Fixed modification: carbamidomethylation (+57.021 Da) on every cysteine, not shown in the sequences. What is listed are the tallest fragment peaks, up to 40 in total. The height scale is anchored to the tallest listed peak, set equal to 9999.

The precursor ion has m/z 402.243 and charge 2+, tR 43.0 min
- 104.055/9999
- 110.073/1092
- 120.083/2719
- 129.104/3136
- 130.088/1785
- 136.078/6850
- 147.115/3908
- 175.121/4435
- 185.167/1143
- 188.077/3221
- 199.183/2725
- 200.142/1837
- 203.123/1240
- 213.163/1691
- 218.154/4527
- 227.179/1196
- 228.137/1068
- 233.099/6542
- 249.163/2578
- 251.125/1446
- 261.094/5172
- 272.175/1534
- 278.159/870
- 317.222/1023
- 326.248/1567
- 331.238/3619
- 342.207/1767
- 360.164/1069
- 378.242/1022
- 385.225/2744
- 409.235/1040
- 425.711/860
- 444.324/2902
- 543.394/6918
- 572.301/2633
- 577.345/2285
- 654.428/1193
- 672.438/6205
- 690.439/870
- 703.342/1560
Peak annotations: immonium M at 104.055, y(1)-H2O at 129.104, y(1)-NH3 at 130.088, y(1) at 147.115, int. VL-CO at 185.167, int. LL-CO at 199.183, y(2)-H2O at 200.142, int. VL at 213.163, y(2) at 218.154, int. LL at 227.179, a(2) at 233.099, b(2) at 261.094, int. VLL at 326.248, y(3) at 331.238, int. EVL at 342.207, b(3) at 360.164, y(4) at 444.324, y(5) at 543.394, y(6)-H2O at 654.428, y(6) at 672.438
Suggested sequence: MEVLLAK [confident, 99%]
PTMs: none
Explained intensity: 63%
Backbone bonds with an ion: 6 of 6
Observed mass: 802.471 Da

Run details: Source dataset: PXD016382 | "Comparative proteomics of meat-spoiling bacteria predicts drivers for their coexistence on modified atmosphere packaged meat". Sample conditions: material: bacterial cells; medium: meat simulation medium; time: exponential growth phase. Digested with trypsin. Measured on Q Exactive HF-X (HCD).